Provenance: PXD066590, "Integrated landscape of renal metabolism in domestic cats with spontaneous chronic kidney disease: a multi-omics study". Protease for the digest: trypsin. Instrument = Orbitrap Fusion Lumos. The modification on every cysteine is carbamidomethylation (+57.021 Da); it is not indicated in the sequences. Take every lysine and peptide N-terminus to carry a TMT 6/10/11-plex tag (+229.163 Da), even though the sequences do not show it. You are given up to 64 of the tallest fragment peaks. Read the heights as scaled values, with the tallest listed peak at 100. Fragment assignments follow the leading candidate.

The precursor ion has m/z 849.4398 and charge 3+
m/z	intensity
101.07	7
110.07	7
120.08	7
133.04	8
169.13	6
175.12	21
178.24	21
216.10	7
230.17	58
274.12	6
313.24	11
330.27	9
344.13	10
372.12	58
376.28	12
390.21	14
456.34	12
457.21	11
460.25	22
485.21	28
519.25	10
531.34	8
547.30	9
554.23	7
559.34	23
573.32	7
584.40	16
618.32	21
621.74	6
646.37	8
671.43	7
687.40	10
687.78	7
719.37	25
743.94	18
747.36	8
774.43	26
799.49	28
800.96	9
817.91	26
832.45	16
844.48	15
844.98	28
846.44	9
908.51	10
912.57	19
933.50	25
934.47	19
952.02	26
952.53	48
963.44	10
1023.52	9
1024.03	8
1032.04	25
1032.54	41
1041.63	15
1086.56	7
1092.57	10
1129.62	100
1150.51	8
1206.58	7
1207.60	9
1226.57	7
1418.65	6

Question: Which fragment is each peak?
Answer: 175.12 y1; 460.25 y4; 618.32 y6; 747.36 y7; 963.44 y9; 456.34 b2; 584.40 b3; 671.43 b4; 799.49 b5; 912.57 b6; 101.07 imm. Q; 230.17 intact tag

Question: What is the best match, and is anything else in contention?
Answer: LLQSQIQQQTWTDEGTPSTR, probability 99%

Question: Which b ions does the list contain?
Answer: b2, b3, b4, b5 and b6.